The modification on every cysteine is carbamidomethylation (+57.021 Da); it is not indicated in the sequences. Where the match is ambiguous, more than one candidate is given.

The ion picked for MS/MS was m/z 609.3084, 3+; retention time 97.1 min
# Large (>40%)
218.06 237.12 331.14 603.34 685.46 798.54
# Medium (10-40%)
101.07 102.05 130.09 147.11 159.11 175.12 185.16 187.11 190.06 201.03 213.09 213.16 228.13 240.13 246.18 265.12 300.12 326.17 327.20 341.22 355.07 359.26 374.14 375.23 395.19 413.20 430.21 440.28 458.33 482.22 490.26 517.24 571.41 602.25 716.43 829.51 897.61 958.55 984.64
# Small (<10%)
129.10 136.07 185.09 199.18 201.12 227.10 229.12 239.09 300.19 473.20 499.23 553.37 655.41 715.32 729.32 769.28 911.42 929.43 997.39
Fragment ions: 175.12 (y(1)), 375.23 (y(3)), 490.26 (y(4)), 603.34 (y(5)), 716.43 (y(6)), 829.51 (y(7)), 958.55 (y(8)), 265.12 (b(2)), 769.28 (b(6)), 997.39 (b(8)), 237.12 (a(2)), 374.14 (internal PEM(ox)), 473.20 (internal PEM(ox)V), 602.25 (internal PEM(ox)VE), 715.32 (internal PEM(ox)VEL), 102.05 (imm. E), 136.07 (imm. Y)
Best hit: TYMPEM(ox)VELLIDSIR, 0.70; else TYM(ox)PEMVELLIDSIR, 0.25
Protein match: Alpha-MPP (AXG93_2931s1140, A0A176VX73)
Location: 174-188
Protein's organism: Marchantia polymorpha
Likely also present: GCIVSPDLSVLNLVIVK, charge 3, m/z 609.35; its peaks: 147.11 (y(1)), 218.06 (b(2)), 246.18 (y(2)), 331.14 (b(3)), 359.26 (y(3)), 430.21 (b(4)), 458.33 (y(4)), 517.24 (b(5)), 571.41 (y(5)), 685.46 (y(6)), 729.32 (b(7)), 798.54 (y(7)), 897.61 (y(8)), 929.43 (b(9)), 984.64 (y(9))

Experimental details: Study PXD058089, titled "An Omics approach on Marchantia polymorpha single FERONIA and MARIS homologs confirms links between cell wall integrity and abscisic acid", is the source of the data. Biological source: Marchantia polymorpha. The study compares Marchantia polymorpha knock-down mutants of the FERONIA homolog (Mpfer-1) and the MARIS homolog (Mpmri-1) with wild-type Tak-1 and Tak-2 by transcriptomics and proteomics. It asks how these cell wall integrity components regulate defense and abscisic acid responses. Conditions of this sample: run type: fraction series; material: thallus with rhizoids; pooled conditions: Tak-1, Tak-2, Mpfer-1, Mpmri-1; extract: strong cation exchange fractionation; fraction: SCX fraction 7. The peptides result from digestion with trypsin. The measurements used Q Exactive Plus as the mass spectrometer and HCD for fragmentation.